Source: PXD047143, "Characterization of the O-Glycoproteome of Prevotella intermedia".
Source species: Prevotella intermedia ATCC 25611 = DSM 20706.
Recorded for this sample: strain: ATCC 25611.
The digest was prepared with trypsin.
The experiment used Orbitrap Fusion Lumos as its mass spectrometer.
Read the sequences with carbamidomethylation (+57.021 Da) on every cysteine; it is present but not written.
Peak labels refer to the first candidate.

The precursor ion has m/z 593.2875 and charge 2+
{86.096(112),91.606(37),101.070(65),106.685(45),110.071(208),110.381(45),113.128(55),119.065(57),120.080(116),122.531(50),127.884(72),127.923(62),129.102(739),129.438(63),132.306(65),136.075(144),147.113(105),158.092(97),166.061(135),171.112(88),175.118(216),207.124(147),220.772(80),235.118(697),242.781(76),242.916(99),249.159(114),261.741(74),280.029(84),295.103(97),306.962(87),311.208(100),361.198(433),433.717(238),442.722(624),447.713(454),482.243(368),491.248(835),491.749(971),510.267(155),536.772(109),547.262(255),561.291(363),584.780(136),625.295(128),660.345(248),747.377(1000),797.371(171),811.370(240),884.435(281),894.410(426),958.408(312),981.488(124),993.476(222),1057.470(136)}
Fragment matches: 894.410 y7-CH4SO | 561.291 b4 | 958.408 y7 | 811.370 y6 | 993.476 y8-CH4SO | 175.118 y1 | 510.267 y4 | 136.075 immonium Y | 1057.470 y8 | 584.780 precursor-NH3(2+) | 625.295 y5 | 311.208 b3-CH4SO | 158.092 y1-NH3
Best candidate: KVM(ox)WDAYTR
Certainty: confident
Theoretical neutral mass: 1184.5648 Da
Precursor mass error: -3.7 ppm
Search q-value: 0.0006
Measured neutral mass: 1184.560 Da
Residues the ladder does not order: A6-T8
Likely interfering peptide: SDPHSLGEWR (2+), giving 361.198 y2 | 547.262 y4 | 660.345 y5 | 747.377 y6 | 884.435 y7 | 981.488 y8